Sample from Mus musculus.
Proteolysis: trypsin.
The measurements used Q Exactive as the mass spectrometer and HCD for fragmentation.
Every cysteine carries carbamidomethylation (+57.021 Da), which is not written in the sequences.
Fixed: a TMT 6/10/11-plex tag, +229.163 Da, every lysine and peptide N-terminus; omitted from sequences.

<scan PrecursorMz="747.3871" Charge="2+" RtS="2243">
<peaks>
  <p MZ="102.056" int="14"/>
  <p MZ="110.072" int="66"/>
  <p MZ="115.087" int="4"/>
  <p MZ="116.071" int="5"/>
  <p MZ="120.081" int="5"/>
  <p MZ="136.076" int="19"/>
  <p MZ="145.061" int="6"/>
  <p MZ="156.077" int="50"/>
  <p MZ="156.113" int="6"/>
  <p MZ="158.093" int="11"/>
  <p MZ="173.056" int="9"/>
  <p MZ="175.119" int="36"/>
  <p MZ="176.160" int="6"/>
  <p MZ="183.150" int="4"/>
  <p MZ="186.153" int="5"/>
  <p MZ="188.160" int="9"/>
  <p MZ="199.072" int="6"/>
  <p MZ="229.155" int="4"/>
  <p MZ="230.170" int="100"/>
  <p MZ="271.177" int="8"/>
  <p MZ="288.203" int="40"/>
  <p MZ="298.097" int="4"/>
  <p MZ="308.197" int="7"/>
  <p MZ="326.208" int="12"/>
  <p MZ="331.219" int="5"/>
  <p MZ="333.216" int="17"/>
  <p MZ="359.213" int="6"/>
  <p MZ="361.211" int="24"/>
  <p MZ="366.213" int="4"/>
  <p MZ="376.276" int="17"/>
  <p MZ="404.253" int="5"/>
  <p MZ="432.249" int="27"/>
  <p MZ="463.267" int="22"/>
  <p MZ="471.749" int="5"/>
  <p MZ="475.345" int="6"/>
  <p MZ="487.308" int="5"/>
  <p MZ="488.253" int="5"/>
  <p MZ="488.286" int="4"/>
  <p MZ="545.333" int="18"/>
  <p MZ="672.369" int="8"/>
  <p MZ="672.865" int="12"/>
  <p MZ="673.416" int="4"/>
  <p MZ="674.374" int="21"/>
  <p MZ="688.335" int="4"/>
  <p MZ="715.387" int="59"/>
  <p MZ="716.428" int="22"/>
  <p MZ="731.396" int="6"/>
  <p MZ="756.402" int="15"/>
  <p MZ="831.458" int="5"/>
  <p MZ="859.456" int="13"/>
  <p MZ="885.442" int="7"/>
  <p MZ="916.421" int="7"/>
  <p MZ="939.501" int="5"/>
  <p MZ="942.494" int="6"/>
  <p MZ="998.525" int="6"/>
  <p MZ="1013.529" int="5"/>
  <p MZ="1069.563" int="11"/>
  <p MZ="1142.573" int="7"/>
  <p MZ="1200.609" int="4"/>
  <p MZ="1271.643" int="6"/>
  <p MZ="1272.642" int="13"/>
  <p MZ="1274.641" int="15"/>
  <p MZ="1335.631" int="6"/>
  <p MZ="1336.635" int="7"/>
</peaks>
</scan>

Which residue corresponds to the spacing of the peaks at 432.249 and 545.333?
The gap comes to 113.084. The residue that fits is leucine or isoleucine (L/I), residue mass 113.084.

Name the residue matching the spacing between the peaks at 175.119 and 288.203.
Delta = 113.084; match: leucine or isoleucine (L/I) (residue mass 113.084).

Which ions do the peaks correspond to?
175.119 (y1) | 288.203 (y2) | 488.286 (y4) | 361.211 (b1) | 432.249 (b2) | 545.333 (b3) | 674.374 (b4) | 731.396 (b5) | 859.456 (b6) | 158.093 (y1-NH3) | 271.177 (y2-NH3) | 756.402 (y7-CH4SO) | 885.442 (y8-CH4SO) | 998.525 (y9-CH4SO) | 1069.563 (y10-CH4SO) | 942.494 (b7-CH4SO) | 1013.529 (b8-CH4SO) | 1142.573 (b9-CH4SO) | 333.216 (a1) | 404.253 (a2) | 831.458 (a6) | 715.387 (precursor-CH4SO++) | 102.056 (E immonium) | 230.170 (cleaved tag)

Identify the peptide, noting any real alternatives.
MALEGQM[Oxidation]AELR
Assignment confidence: very strong, 99%
Close rivals: none found